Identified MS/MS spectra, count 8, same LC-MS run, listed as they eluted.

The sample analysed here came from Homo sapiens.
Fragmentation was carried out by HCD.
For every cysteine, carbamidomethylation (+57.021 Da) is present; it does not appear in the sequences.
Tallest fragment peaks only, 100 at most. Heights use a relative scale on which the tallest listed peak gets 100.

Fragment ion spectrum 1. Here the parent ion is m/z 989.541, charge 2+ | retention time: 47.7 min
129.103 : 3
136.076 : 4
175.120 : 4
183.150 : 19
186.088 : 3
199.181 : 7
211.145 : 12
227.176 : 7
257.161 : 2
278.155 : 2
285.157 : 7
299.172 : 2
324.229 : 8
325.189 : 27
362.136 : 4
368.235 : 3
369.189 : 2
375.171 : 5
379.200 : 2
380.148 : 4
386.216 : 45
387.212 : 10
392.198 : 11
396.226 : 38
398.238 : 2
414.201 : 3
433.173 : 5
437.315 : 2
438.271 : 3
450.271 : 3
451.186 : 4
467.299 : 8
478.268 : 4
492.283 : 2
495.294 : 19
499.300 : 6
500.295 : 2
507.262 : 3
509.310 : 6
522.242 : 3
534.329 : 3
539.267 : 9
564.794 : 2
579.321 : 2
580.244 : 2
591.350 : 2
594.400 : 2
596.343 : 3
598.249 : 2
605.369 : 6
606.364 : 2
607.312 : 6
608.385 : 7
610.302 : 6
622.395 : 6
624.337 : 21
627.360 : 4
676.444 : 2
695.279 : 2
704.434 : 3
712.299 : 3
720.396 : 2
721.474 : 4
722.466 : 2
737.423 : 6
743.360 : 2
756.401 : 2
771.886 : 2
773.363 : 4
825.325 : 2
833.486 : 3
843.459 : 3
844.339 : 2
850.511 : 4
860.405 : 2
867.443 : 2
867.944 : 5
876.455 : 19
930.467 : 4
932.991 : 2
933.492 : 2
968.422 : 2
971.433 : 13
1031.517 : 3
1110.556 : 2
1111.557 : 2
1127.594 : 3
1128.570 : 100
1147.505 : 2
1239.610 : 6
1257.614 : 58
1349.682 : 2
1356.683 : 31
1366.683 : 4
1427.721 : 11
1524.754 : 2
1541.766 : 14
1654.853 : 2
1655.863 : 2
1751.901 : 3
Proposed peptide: LLPINAVEPTSSQ[+0.9840]QIPNR
Assignment confidence: fairly high, 95%
Modified residues: deamidation on Q13
Explained intensity: 74%
Backbone bonds with an ion: 15 of 17
Annotation: 175.12 y1; 183.15 int(LP-CO); 186.09 int(NA); 199.18 a2; 211.15 int(LP); 227.18 b2; 285.16 int(NAV); 299.17 int(INA); 324.23 b3; 325.19 int(PIN); 369.19 y3-NH3; 386.22 y3; 396.23 int(PINA); 414.20 int(NAVE); 437.32 b4; 438.27 int(LPIN); 495.29 int(PINAV); 499.30 y4; 507.26 y9-H2O 2+; 534.33 b5-NH3; 564.79 y10 2+; 594.40 a6; 605.37 b6-NH3; 622.40 b6; 624.34 int(PINAVE); 627.36 y5; 704.43 b7-NH3; 756.40 y6; 833.49 b8-NH3; 850.51 b8; 867.44 y16-H2O 2+; 867.94 y16-NH3 2+; 876.46 y16 2+; 930.47 y8; 932.99 y17 2+; 933.49 y17 2+ isotope; 1031.52 y9; 1110.56 y10-H2O; 1111.56 y10-H2O isotope; 1128.57 y10; 1239.61 y11-H2O; 1257.61 y11; 1356.68 y12; 1427.72 y13; 1541.77 y14; 1654.85 y15; 1655.86 y15 isotope; 1751.90 y16

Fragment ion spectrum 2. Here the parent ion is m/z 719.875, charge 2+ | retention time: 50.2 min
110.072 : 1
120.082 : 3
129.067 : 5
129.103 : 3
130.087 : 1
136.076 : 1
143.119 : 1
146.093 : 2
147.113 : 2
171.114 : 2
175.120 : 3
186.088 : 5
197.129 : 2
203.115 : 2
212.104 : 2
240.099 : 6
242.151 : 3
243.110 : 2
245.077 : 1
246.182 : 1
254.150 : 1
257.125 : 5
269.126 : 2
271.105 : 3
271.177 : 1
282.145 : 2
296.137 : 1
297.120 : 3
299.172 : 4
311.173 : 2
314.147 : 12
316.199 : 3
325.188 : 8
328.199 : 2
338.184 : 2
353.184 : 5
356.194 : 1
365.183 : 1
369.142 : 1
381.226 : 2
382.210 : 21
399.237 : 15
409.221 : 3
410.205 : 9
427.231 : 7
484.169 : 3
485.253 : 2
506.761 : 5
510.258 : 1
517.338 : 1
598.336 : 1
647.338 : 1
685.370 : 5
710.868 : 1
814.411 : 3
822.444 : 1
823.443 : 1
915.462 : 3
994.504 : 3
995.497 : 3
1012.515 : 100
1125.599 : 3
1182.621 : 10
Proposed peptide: AGQGLPTESLFYR
Assignment confidence: high, 99%
Modified residues: none
Explained intensity: 73%
Backbone bonds with an ion: 11 of 12
Annotation: 120.08 Imm-F; 129.07 b2; 136.08 Imm-Y; 143.12 int(GL-CO); 171.11 int(GL); 175.12 y1; 186.09 int(GQ); 240.10 b3-NH3; 243.11 int(GQG); 257.13 b3; 296.14 b4-H2O; 297.12 b4-NH3; 299.17 int(QGL); 314.15 b4; 338.18 y2; 356.19 int(GQGL); 399.24 a5; 409.22 b5-H2O; 410.21 b5-NH3; 427.23 b5; 485.25 y3; 506.76 y8 2+; 598.34 y4; 685.37 y5; 710.87 p-H2O 2+; 814.41 y6; 915.46 y7; 994.50 y8-H2O; 995.50 y8-NH3; 1012.52 y8; 1125.60 y9; 1182.62 y10

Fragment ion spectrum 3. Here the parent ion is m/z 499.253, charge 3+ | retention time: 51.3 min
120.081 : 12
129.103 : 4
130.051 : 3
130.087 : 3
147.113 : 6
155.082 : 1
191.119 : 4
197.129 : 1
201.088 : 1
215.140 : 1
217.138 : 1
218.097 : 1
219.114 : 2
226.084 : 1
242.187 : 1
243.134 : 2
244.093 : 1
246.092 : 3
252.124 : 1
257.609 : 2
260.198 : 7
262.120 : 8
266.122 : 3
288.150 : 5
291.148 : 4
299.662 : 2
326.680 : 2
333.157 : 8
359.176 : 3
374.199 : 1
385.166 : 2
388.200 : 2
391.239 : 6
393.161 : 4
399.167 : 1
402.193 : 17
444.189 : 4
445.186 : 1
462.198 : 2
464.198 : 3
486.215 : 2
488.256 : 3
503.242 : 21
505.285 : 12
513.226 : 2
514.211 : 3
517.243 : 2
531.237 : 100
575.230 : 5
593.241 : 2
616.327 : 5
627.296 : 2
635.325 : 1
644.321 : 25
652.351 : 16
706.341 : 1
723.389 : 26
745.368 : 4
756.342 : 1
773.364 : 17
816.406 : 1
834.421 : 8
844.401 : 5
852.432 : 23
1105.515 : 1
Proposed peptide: RMNELEAFNMLK
Assignment confidence: high, 99%
Modified residues: none
Explained intensity: 92%
Backbone bonds with an ion: 10 of 11
Annotation: 120.08 Imm-F; 129.10 y1-H2O; 130.09 y1-NH3; 147.11 y1; 191.12 int(AF-CO); 201.09 int(EA); 215.14 int(EL-CO); 218.10 int(MN-CO); 219.11 int(AF); 226.08 int(NE-H2O); 242.19 y2-H2O; 243.13 int(EL); 244.09 int(NE); 246.09 int(MN); 257.61 b4-NH3 2+; 260.20 y2; 262.12 int(FN); 266.12 b4 2+; 288.15 b2; 326.68 y5 2+; 333.16 int(AFN); 359.18 int(NML); 374.20 a3; 385.17 b3-NH3; 391.24 y3; 393.16 int(FNM); 402.19 b3; 462.20 int(EAFN); 464.20 int(AFNM); 488.26 y4-NH3; 503.24 a4; 505.29 y4; 513.23 b4-H2O; 514.21 b4-NH3; 531.24 b4; 616.33 a5; 627.30 b5-NH3; 635.33 y5-NH3; 644.32 b5; 652.35 y5; 723.39 y6; 745.37 a6; 756.34 b6-NH3; 773.36 b6; 816.41 a7; 834.42 y7-H2O; 844.40 b7; 852.43 y7; 1105.52 b9

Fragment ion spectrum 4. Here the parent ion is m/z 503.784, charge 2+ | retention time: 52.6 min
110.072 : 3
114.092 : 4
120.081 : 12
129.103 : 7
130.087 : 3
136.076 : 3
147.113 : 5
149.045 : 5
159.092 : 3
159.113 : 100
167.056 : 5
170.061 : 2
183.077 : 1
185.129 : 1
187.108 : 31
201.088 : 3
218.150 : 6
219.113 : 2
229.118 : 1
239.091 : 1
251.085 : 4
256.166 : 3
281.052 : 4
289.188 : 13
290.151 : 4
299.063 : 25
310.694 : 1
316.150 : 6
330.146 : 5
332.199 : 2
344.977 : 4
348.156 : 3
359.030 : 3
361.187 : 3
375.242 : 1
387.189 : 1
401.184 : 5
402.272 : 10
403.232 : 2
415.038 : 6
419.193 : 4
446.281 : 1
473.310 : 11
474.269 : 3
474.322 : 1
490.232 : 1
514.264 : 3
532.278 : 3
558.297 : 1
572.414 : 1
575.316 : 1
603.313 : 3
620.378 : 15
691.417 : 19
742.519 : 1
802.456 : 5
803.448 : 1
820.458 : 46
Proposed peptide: SVEAFALAAK
Assignment confidence: high, 99%
Modified residues: none
Explained intensity: 76%
Backbone bonds with an ion: 8 of 9
Annotation: 120.08 Imm-F; 129.10 y1-H2O; 130.09 y1-NH3; 147.11 y1; 159.11 a2; 183.08 int(EA-H2O); 185.13 int(AL); 187.11 b2; 201.09 int(EA); 218.15 y2; 219.11 int(AF); 229.12 int(VE); 256.17 int(ALA); 289.19 y3; 290.15 int(AFA); 310.69 y6 2+; 316.15 b3; 330.15 int(EAF-H2O); 332.20 int(FAL); 348.16 int(EAF); 387.19 b4; 402.27 y4; 419.19 int(EAFA); 473.31 y5; 620.38 y6; 691.42 y7; 802.46 y8-H2O; 820.46 y8

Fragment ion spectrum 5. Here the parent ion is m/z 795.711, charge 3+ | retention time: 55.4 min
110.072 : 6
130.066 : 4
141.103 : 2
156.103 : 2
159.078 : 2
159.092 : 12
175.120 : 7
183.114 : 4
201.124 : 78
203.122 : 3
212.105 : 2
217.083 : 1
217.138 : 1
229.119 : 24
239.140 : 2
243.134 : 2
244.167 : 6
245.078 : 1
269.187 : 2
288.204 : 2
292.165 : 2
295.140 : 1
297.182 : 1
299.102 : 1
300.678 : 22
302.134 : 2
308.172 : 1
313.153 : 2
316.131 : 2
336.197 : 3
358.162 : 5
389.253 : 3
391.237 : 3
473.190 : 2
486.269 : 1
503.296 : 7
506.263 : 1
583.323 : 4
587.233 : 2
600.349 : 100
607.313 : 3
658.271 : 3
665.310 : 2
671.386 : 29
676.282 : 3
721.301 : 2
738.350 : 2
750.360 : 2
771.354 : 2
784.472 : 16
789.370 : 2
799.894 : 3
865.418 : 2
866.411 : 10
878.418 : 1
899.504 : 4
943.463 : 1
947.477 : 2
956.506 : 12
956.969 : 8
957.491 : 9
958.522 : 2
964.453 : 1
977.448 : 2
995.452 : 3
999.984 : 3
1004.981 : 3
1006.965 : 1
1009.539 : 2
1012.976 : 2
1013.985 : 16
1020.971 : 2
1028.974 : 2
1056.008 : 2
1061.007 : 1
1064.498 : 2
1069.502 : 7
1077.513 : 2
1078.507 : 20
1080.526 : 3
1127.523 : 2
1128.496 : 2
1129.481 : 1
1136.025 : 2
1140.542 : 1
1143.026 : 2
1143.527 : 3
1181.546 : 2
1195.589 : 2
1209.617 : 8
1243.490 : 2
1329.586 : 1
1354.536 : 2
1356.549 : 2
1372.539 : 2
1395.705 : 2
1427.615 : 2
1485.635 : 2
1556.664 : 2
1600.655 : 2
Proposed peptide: LEDCLMVGLHTCGDLAPNTLR
Assignment confidence: fairly high, 90%
Modified residues: only the fixed ones
Explained intensity: 39%
Backbone bonds with an ion: 10 of 20
Annotation: 110.07 Imm-H; 175.12 y1; 243.13 b2; 288.20 y2; 292.17 y5-NH3 2+; 295.14 int(PNT-H2O); 300.68 y5 2+; 308.17 int(GLH); 313.15 int(PNT); 336.20 y6 2+; 358.16 b3; 389.25 y3; 486.27 y4-NH3; 503.30 y4; 583.32 y5-NH3; 600.35 y5; 671.39 y6; 784.47 y7; 899.50 y8; 1127.52 y20-H2O 2+
Likely co-fragmented peptide: SASETEALPSETRPLVEAEWEAGMTDFPK (4+), giving 159.08 b2; 244.17 y2; 391.24 y3; 506.26 y4; 607.31 y5; 676.28 b7; 738.35 y6; 789.37 b8; 866.41 y8; 995.45 y9

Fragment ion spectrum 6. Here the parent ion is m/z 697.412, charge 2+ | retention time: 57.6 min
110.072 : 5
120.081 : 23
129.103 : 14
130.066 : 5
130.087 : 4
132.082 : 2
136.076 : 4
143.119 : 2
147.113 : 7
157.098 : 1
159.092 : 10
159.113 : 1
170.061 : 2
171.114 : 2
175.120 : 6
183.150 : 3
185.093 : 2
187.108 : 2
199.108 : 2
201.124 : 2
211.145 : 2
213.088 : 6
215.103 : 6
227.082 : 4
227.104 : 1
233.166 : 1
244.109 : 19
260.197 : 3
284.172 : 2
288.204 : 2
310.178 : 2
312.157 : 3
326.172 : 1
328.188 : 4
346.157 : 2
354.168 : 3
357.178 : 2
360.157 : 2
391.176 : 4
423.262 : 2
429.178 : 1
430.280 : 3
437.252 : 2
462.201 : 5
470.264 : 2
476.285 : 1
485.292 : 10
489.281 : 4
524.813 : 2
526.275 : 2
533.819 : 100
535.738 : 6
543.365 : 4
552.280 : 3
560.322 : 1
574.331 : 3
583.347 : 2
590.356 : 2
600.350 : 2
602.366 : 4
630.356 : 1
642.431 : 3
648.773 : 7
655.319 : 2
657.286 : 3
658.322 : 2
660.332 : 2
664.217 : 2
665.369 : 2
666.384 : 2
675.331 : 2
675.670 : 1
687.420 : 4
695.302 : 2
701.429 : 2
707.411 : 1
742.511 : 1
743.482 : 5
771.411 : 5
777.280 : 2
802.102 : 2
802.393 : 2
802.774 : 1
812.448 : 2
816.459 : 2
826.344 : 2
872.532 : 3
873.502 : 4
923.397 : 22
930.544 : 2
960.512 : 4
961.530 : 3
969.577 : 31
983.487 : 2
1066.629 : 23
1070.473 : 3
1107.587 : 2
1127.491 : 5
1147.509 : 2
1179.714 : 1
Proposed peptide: VDLPPETVLAALR
Assignment confidence: high, 99%
Modified residues: none
Explained intensity: 45%
Backbone bonds with an ion: 10 of 12
Annotation: 175.12 y1; 183.15 int(LP-CO); 187.11 a2; 199.11 int(PE-CO); 201.12 int(TV); 211.15 int(LP); 215.10 b2; 227.10 int(PE); 288.20 y2; 310.18 b3-H2O; 326.17 int(DLP); 328.19 b3; 430.28 y4; 476.29 y9-H2O 2+; 485.29 y9 2+; 524.81 y10-H2O 2+; 533.82 y10 2+; 543.37 y5; 590.36 y11 2+; 642.43 y6; 743.48 y7; 872.53 y8; 969.58 y9; 1066.63 y10; 1179.71 y11

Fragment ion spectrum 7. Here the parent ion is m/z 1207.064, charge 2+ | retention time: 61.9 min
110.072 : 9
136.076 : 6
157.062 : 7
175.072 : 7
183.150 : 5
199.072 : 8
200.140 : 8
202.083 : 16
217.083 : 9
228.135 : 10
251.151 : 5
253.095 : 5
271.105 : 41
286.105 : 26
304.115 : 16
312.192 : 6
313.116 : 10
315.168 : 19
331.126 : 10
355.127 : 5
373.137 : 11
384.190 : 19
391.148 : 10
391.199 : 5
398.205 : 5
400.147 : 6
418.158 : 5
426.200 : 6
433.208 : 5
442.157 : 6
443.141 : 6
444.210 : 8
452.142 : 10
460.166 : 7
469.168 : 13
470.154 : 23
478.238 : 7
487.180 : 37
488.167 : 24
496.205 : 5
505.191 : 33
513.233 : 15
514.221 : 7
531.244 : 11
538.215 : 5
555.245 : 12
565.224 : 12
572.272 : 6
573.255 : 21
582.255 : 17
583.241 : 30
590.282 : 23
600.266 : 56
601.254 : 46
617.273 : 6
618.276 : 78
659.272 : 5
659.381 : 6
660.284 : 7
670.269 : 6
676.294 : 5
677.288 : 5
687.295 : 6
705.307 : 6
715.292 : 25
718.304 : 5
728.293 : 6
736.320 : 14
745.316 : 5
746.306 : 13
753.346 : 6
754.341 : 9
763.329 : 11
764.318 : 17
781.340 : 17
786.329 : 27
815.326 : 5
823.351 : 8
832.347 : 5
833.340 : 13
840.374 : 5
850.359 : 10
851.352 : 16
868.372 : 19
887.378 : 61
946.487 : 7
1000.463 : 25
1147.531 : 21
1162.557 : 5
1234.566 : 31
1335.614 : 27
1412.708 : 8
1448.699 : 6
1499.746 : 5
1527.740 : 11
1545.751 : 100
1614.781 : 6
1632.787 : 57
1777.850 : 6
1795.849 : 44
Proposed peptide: SSESNIYSPLTSFITADSELHD
Assignment confidence: high, 99%
Modified residues: none
Explained intensity: 76%
Backbone bonds with an ion: 19 of 21
Annotation: 110.07 Imm-H; 136.08 Imm-Y; 157.06 b2-H2O; 175.07 b2; 199.07 int(SE-H2O); 200.14 int(NI-CO); 202.08 int(SN); 217.08 int(SE); 228.14 int(NI); 251.15 int(LH); 253.10 y2-H2O; 271.11 y2; 286.11 b3-H2O; 304.12 b3; 312.19 int(PLT); 313.12 int(ESN-H2O); 315.17 int(SNI); 331.13 int(ESN); 373.14 b4-H2O; 384.19 y3; 391.15 b4; 391.20 int(NIY); 418.16 int(SESN); 444.21 int(ESNI); 487.18 b5-H2O; 488.17 b5-NH3; 505.19 b5; 513.23 y4; 582.26 y5-H2O; 590.28 a6; 600.27 y5; 601.25 b6-NH3; 618.28 b6; 659.38 int(PLTSFI); 715.29 y6; 753.35 a7; 763.33 b7-H2O; 764.32 b7-NH3; 781.34 b7; 786.33 y7; 840.37 a8; 850.36 b8-H2O; 851.35 b8-NH3; 868.37 b8; 887.38 y8; 1000.46 y9; 1147.53 y10; 1234.57 y11; 1335.61 y12; 1448.70 y13; 1527.74 y14-H2O; 1545.75 y14; 1614.78 y15-H2O; 1632.79 y15; 1777.85 y16-H2O; 1795.85 y16

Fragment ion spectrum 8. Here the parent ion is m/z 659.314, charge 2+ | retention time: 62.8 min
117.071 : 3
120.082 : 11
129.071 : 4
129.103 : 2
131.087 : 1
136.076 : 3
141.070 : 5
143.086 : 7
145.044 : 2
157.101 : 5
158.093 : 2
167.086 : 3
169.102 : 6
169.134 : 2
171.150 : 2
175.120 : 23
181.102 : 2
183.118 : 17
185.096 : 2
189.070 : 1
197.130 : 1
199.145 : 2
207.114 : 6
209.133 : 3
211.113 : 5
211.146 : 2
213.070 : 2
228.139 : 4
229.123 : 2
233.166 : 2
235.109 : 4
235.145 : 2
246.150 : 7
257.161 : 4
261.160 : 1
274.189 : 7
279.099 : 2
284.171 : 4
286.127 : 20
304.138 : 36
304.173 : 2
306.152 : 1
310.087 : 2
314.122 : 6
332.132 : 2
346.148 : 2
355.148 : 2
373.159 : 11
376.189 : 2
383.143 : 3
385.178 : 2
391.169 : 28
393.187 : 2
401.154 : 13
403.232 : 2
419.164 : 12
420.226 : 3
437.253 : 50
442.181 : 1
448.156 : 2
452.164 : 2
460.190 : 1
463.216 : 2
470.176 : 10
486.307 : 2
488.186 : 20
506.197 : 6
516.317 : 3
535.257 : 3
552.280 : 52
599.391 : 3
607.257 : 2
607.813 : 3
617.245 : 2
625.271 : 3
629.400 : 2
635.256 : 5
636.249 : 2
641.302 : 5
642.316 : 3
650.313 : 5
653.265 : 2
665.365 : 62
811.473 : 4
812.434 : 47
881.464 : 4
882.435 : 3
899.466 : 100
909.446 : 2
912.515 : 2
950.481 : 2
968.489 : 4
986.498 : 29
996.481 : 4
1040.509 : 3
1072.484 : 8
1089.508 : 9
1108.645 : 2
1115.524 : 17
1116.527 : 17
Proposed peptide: [+43.0058]-KCSSFLDYVR
Assignment confidence: fairly high, 90%
Modified residues: carbamylation on the N-terminus
Explained intensity: 52%
Backbone bonds with an ion: 8 of 9
Annotation: 120.08 Imm-F; 136.08 Imm-Y; 158.09 y1-NH3; 175.12 y1; 207.11 int(SF-CO); 233.17 int(FL-CO); 235.11 int(SF); 257.16 y2-NH3; 261.16 int(FL); 274.19 y2; 279.10 int(DY); 376.19 int(FLD); 420.23 y3-NH3; 437.25 y3; 535.26 y4-NH3; 552.28 y4; 636.25 b5-NH3; 650.31 p-H2O 2+; 665.37 y5; 812.43 y6; 882.44 y7-NH3; 899.47 y7; 968.49 y8-H2O; 986.50 y8